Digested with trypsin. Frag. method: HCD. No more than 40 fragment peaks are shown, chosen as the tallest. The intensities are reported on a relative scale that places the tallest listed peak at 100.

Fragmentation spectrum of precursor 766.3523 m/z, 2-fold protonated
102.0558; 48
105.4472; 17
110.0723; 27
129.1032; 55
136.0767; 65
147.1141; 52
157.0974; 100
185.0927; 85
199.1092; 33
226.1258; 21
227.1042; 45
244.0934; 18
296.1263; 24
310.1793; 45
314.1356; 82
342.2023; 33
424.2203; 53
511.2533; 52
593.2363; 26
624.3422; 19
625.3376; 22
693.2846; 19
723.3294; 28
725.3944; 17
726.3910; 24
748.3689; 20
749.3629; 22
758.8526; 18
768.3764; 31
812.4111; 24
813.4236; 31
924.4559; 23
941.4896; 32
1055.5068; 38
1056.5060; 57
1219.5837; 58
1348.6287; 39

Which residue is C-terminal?
Lysine, i.e. K.

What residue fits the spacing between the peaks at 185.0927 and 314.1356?
The step is 129.0429; glutamate (E) has residue mass 129.0426 and matches it.

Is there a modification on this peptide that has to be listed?
None to report.

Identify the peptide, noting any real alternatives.
* SPEYDQSTLSNYK | 99%

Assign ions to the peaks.
147.1141 is y1+, 310.1793 is y2+, 424.2203 is y3+, 511.2533 is y4+, 624.3422 is y5+, 725.3944 is y6+, 812.4111 is y7+, 1055.5068 is y9+, 185.0927 is b2+, 314.1356 is b3+, 129.1032 is y1-H2O+, 296.1263 is b3-H2O+, 157.0974 is a2+, 199.1092 is int. PE-CO, 227.1042 is int. PE, 244.0934 is int. DQ, 102.0558 is E immonium, 136.0767 is Y immonium

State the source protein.
Leucine aminopeptidase 2 (LAP2, Q10740), residues 53 to 65.

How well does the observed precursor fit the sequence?
The expected m/z is 766.3492, making the error +4.1 ppm.

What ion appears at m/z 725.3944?
It is y6+ at m/z 725.3944: the last 6 residues (TLSNYK), charge 1+.